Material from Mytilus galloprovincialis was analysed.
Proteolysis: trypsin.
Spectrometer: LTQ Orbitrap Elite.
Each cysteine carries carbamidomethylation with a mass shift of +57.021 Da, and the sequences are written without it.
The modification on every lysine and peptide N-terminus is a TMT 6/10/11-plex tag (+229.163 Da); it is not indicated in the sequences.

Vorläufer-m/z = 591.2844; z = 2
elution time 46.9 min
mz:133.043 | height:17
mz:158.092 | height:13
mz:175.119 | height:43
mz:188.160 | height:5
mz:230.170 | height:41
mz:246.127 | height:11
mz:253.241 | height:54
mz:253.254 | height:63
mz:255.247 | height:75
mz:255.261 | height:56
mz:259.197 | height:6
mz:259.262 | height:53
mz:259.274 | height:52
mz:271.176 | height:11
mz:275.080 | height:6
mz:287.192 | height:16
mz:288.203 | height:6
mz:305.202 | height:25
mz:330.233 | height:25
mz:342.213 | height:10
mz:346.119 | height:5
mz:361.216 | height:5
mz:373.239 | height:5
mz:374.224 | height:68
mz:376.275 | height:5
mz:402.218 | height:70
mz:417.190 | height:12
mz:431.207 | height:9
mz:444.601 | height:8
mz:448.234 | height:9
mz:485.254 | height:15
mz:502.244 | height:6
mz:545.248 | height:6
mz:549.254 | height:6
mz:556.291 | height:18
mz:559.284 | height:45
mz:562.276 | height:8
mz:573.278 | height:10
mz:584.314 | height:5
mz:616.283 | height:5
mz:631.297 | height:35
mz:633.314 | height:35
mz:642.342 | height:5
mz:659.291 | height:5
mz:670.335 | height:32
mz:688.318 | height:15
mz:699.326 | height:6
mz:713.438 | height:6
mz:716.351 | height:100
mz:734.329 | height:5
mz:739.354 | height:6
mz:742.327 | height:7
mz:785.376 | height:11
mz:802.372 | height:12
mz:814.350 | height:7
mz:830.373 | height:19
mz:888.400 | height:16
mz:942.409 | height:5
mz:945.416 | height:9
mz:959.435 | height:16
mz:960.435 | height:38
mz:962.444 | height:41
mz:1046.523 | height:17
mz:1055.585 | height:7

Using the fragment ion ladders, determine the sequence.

Precursor record: m/z 591.2844 | charge 2+ | neutral mass 1180.554 Da.

y fragments, read from the C-terminus, starting with one water and one proton (19.018):
y1 175.119: +156.101 = R
y2 288.203: +113.084 = L/I
y3 448.234: +160.031 = C(+57.02)
y4 562.276: +114.042 = N
y5 633.314: +71.038 = A
The whole peptide (MH+) lies 548.25 above the last y ion, matching a gap, not read here

b ions, from the N-terminus, starting at a proton (1.007):
b1 287.192: +286.185 = G with the terminal +229.16
b2 402.218: +115.026 = tentatively D
b3 549.254: +147.036 = M(+15.99)
b5 734.329: +185.075 = possibly A + N, or G + Q (order not shown)
Spacing between the final b ion and MH+ minus water: 429.22 = a gap, not read here

These singly charged ions give only part of the sequence: G[115.026]M[+15.9949]ANCLR. Any L could be I.

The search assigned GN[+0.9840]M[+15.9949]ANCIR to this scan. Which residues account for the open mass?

N[+0.9840] weighs 115.027, for the gap of 115.026.
The whole peptide comes to 1180.553 Da, against 1180.554 measured.

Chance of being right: 0.99
Ions assigned:
y6-CH4SO: 716.351
b2: 402.218
a2: 374.224
prec-CH4SO++: 559.284
y1: 175.119
intact tag: 230.170
y5: 633.314
b5-CH4SO: 670.335
b4-CH4SO: 556.291
immonium C(cam): 133.043
b1: 287.192
b3-CH4SO: 485.254
y1-NH3: 158.092
y2-NH3: 271.176
y3: 448.234
y3-NH3: 431.207
y4: 562.276
a1: 259.197
b3: 549.254
y2: 288.203
y4-NH3: 545.248
int ANC: 346.119
y5-NH3: 616.283
b5: 734.329